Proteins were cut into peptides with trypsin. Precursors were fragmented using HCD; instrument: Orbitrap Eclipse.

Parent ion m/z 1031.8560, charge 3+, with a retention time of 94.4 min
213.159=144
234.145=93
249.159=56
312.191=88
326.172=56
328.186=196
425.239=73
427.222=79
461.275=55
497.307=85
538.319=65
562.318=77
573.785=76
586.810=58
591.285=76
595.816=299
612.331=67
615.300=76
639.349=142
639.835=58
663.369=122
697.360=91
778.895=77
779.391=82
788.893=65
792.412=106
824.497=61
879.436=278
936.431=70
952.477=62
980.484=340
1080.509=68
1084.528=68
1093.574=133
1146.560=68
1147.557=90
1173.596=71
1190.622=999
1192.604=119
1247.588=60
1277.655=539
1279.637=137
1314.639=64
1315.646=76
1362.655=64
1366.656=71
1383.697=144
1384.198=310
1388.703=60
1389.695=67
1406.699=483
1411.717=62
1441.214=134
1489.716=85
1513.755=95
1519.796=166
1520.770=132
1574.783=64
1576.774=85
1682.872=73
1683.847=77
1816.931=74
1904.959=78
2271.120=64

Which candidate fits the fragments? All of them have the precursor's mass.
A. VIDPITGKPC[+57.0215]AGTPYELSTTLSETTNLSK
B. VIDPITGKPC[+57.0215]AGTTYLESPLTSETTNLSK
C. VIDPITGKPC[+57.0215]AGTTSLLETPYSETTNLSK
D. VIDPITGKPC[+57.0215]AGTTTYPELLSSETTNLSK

B (VIDPITGKPC[+57.0215]AGTTYLESPLTSETTNLSK).

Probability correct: 0.99
Matched peaks: y2 234.145, y4 461.275, y5 562.318, y6 663.369, y7 792.412, y8 879.436, y9 980.484, y10 1093.574, y11 1190.622, y11++ 595.816, y12 1277.655, y13 1406.699, y14 1519.796, y26++ 1383.697, y27++ 1441.214, b2 213.159, b3 328.186, b4 425.239, b5 538.319, b8 824.497, b14 1411.717, b15 1574.783, b17 1816.931, b18++ 952.477, y11-NH3 1173.596, y11-H2O++ 586.810, y13-H2O 1388.703, b12-NH3 1192.604, b14-H2O++ 697.360, b15-H2O++ 778.895, b15-NH3++ 779.391, PIT internal 312.191, IDP internal 326.172, DPIT internal 427.222, PITGK internal 497.307, y26++ isotope 1384.198, y13-H2O isotope 1389.695